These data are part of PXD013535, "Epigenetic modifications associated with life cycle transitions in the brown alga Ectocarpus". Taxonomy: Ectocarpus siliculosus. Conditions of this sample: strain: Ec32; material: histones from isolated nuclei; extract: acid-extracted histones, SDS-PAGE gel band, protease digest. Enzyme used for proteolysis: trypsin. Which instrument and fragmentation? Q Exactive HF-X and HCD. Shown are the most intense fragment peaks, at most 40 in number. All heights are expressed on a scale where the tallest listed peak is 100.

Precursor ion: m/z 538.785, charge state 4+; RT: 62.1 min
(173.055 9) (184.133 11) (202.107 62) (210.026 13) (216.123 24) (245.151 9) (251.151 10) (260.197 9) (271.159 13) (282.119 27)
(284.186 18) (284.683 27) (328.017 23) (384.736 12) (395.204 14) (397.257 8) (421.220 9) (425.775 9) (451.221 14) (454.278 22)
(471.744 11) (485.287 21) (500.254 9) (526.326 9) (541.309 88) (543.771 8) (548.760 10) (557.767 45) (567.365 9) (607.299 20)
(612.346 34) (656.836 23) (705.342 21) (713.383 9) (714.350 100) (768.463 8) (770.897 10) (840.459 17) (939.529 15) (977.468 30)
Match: DGTGVRDYIHVVDLASGHLK
Estimated probability: 99%
Elemental formula: C94H150N28O30
Theoretical neutral mass: 2151.1073 Da
Cleavages seen: 11 of 19
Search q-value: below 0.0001
Protein match: UDP-glucose 4-epimerase (Esi_0132_0038, D8LEL5)
Species: Ectocarpus siliculosus
Observed mass: 2151.111 Da
Order taken from the database: D1-G2, T3-I9, L19-K20
Fragment matches: 173.055 is b2, 251.151 is IH internal, 260.197 is y2, 271.159 is y5²⁺, 282.119 is SGH internal, 395.204 is SGHL internal, 397.257 is y3, 454.278 is y4, 541.309 is y5, 548.760 is b10-H2O²⁺, 557.767 is b10²⁺, 607.299 is b11²⁺, 612.346 is y6, 656.836 is b12²⁺, 705.342 is b13-H2O²⁺, 714.350 is b13²⁺, 770.897 is b14²⁺, 840.459 is y8, 939.529 is y9, 977.468 is b9